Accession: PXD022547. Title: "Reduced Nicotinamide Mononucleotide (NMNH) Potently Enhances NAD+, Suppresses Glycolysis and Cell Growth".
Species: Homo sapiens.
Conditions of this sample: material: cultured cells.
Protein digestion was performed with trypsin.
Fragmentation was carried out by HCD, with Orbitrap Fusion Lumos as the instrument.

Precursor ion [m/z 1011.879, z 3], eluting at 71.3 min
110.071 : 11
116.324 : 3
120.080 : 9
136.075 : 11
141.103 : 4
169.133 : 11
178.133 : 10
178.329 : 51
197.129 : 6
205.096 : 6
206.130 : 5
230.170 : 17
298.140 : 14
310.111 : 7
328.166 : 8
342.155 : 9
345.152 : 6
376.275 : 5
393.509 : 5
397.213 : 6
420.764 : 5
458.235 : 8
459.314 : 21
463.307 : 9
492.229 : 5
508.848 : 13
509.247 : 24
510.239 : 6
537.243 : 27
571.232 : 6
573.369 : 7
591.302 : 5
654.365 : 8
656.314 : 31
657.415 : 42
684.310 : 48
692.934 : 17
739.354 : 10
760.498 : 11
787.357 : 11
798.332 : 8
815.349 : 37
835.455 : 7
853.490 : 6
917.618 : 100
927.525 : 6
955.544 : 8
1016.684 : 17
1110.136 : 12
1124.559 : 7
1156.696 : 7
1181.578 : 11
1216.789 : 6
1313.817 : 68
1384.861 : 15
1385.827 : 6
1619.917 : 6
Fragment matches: y1 376.275; y2 463.307; y4 917.618; y4++ 459.314; y5 1016.684; y5++ 508.848; y6++ 573.369; y8 1313.817; y8++ 657.415; y9 1384.861; y9++ 692.934; y12++ 853.490; y14++ 955.544; y17++ 1110.136; b5 537.243; b6 684.310; b7 815.349; b10 1124.559; b11 1181.578; b11++ 591.302; b7-NH3 798.332; b12-NH3++ 656.314; a5 509.247; a7 787.357; int. PV-CO 169.133; int. PV 197.129; int. GF 205.096; int. PAE 298.140; int. GHF 342.155; immonium H 110.071; immonium F 120.080; immonium Y 136.075; intact tag 230.170
Ranking: {"LNDGHFMPVLGFGTYAPAEVPK(+229.16)SK(+229.16)": "high"}
Modifications: a TMT 6/10/11-plex tag on K22 and a TMT 6/10/11-plex tag on K24; Explained intensity: 76%; Neutral mass: 3032.615 Da